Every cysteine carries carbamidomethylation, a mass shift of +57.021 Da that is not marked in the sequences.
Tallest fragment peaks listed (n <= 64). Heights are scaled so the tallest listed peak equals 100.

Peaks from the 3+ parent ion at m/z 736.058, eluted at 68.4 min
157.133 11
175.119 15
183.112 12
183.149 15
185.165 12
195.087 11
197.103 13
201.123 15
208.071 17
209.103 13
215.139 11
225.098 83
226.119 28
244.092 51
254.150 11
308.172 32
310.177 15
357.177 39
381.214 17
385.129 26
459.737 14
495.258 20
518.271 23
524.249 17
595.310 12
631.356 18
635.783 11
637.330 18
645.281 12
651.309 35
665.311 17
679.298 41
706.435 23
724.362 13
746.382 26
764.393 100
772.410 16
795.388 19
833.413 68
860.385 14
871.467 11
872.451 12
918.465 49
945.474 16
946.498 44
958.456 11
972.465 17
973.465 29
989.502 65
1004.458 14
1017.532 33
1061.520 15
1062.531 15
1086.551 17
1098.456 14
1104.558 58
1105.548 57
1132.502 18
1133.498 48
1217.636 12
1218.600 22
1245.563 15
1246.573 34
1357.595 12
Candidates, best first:
- VAHIDDLPGALSALSDLHAYK, probability 99%
Elemental formula: C99H156N26O31; Monoisotopic mass: 2205.1430 Da; Explained intensity: 45%; Organism: Zalophus californianus; Precursor neutral mass: 2205.152 Da; Specificity: one end was not made by the enzyme; Residues the ladder does not order: V1-H3, I4-D6, P8-G9, Y20-K21
Explained peaks:
157.133 11 n/a
175.119 15 n/a
183.112 12 int(LS-H2O)
183.149 15 n/a
185.165 12 n/a
195.087 11 n/a
197.103 13 n/a
201.123 15 int(LS)
208.071 17 n/a
209.103 13 int(AH)
215.139 11 n/a
225.098 83 n/a
226.119 28 int(PGA)
244.092 51 n/a
254.150 11 n/a
308.172 32 b(3)
310.177 15 y(2)
357.177 39 n/a
381.214 17 y(3)
385.129 26 n/a
459.737 14 b(9) 2+
495.258 20 b(10) 2+
518.271 23 y(4)
524.249 17 n/a
595.310 12 b(12) 2+
631.356 18 y(5)
635.783 11 n/a
637.330 18 n/a
645.281 12 n/a
651.309 35 b(6)
665.311 17 n/a
679.298 41 n/a
706.435 23 n/a
724.362 13 n/a
746.382 26 y(6)
764.393 100 b(7)
772.410 16 n/a
795.388 19 n/a
833.413 68 y(7)
860.385 14 n/a
871.467 11 n/a
872.451 12 n/a
918.465 49 b(9)
945.474 16 n/a
946.498 44 y(8)
958.456 11 n/a
972.465 17 n/a
973.465 29 n/a
989.502 65 b(10)
1004.458 14 n/a
1017.532 33 y(9)
1061.520 15 n/a
1062.531 15 n/a
1086.551 17 y(10)-H2O
1098.456 14 n/a
1104.558 58 y(10)
1105.548 57 n/a
1132.502 18 n/a
1133.498 48 n/a
1217.636 12 n/a
1218.600 22 n/a
1245.563 15 n/a
1246.573 34 n/a
1357.595 12 n/a

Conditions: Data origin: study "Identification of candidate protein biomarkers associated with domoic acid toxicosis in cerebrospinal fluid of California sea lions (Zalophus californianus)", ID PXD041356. The biological material was derived from Zalophus californianus. Digested with trypsin. The instrument was Orbitrap Fusion Lumos.